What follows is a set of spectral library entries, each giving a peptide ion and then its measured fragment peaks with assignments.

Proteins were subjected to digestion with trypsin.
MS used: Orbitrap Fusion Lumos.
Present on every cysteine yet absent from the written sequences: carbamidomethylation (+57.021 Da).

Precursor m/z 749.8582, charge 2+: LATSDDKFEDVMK
129.102	44	y_1-H2O
130.086	26	y_1-NH3
136.076	36	?
147.113	52	y_1
157.134	34	a_2
185.128	37	b_2
233.165	83	?
248.161	33	?
261.160	31	?
278.154	37	y_2
279.098	26	?
411.247	29	?
708.416	37	?
765.436	56	?
768.362	34	y_6
852.468	64	?
853.460	33	?
910.403	27	?
911.406	43	?
963.488	36	?
981.497	61	?
982.487	53	?
1009.464	31	?
1011.481	35	y_8
1091.536	36	?
1095.564	53	?
1096.553	38	?
1109.562	46	?
1110.547	23	?
1123.545	49	?
1213.536	46	y_10
1221.592	36	?
1223.621	71	?
1237.616	37	?
1238.625	100	?
1251.618	45	?
1314.592	53	y_11
1324.661	39	?
1351.701	31	?
1498.748	93	?
How sure: 99%

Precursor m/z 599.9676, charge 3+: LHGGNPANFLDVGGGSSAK
147.113	5	y_1
234.123	10	int(NF-CO)
235.108	9	?
251.150	14	b_2
258.109	13	?
262.119	5	int(NF)
280.135	5	b_6-NH3^2
283.140	8	int(NPA)
305.182	8	y_3
366.153	6	int(HGGN)
376.187	8	int(FLD)
392.214	5	y_4
449.237	7	y_5
462.213	5	b_5-NH3
479.237	93	b_5
506.258	21	y_6
548.294	9	a_6
563.280	90	y_7
576.289	44	b_6
619.333	12	a_7
630.300	8	b_7-NH3
647.325	52	b_7
658.307	6	?
662.346	51	y_8
716.349	5	?
744.346	14	b_8-NH3
761.369	89	b_8
777.376	100	y_9
793.421	11	?
794.426	26	?
863.418	6	?
880.443	8	a_9
890.459	27	y_10
891.449	14	?
908.440	63	b_9
941.492	13	?
1037.529	13	y_11
1056.521	18	?
1136.542	8	b_11
1151.571	21	y_12
How sure: 99%

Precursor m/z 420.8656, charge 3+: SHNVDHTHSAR
129.102	40	?
130.086	11	?
136.075	24	?
147.112	17	?
152.082	12	?
166.061	12	?
167.093	17	?
175.119	48	y_1
185.080	11	?
186.123	32	?
195.087	20	?
197.103	27	a_2
207.087	14	b_2-H2O
208.071	26	?
225.098	95	b_2
235.627	20	y_4^2
239.114	17	int(HT)
307.145	11	?
333.187	58	y_3
339.142	17	b_3
354.680	14	y_6^2
403.187	11	y_7-H2O^2
411.694	21	?
412.197	34	y_7^2
455.261	12	?
466.203	30	int(HNVD)
470.245	100	y_4
553.236	24	b_5
571.292	56	y_5
690.331	65	y_6-H2O
708.350	27	y_6
770.337	10	?
823.375	38	y_7
841.437	64	?
848.792	14	?
873.924	21	?
932.423	10	?
1018.476	26	y_9-H2O
1036.496	25	y_9
1155.540	42	y_10-H2O
How sure: 99%

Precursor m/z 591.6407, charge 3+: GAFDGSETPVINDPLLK
147.112	4	y_1
159.091	17	?
169.132	6	?
197.127	6	?
211.143	4	?
227.101	3	?
260.196	5	y_2
263.101	4	?
267.148	5	?
285.119	4	?
307.142	6	?
327.129	7	int(NDP)
329.191	3	?
421.185	12	?
448.182	4	b_5
470.333	35	y_4
487.161	4	?
503.291	5	?
536.213	10	?
539.279	4	int(PVIND)
553.295	4	?
585.359	6	y_5
616.246	4	?
616.377	7	?
619.237	4	?
626.304	3	?
633.267	100	?
670.406	4	?
687.307	4	?
699.403	25	y_6
745.418	4	?
747.301	5	b_8-H2O
765.307	5	b_8
783.489	5	?
812.488	38	y_7
842.472	15	?
843.476	34	?
911.559	11	y_8
1008.607	37	y_9
1135.570	3	?
How sure: 99%